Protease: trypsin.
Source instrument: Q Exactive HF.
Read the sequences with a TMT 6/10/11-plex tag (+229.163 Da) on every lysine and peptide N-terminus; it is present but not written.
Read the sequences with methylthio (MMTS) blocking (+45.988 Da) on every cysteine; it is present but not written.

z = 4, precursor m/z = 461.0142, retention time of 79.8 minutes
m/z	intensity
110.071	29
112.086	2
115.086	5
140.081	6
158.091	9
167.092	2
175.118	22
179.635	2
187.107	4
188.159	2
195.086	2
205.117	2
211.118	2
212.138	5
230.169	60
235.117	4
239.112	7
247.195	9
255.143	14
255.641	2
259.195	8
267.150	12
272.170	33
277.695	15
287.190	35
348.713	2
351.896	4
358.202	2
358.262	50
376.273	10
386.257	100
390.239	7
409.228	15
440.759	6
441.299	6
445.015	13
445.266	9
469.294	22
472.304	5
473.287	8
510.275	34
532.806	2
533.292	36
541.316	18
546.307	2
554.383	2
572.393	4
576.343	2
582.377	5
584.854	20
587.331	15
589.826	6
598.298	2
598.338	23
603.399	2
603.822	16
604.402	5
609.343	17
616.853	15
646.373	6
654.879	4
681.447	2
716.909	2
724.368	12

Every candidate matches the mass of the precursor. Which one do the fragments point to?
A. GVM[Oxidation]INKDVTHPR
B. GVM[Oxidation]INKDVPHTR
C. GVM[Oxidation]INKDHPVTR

A

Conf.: 99%
Assignments: 175.12 y1; 272.17 y2; 409.23 y3; 205.12 y3^2+; 510.28 y4; 255.64 y4^2+; 609.34 y5; 724.37 y6; 541.32 y7^2+; 598.34 y8^2+; 654.88 y9^2+; 287.19 b1; 386.26 b2; 533.29 b3; 646.37 b4; 616.85 b7^2+; 716.91 b9^2+; 158.09 y1-NH3; 255.14 y2-NH3; 532.81 y7-NH3^2+; 589.83 y8-NH3^2+; 469.29 b3-CH4SO; 582.38 b4-CH4SO; 259.20 a1; 358.26 a2; 445.02 p-CH4SO^4+; 211.12 int. TH-CO; 235.12 int. HP; 239.11 int. TH; 472.30 int. NK; 473.29 int. KD; 587.33 int. NKD; 110.07 immonium H; 112.09 immonium R-NH3; 230.17 whole tag; 445.27 p-CH4SO^4+ isotope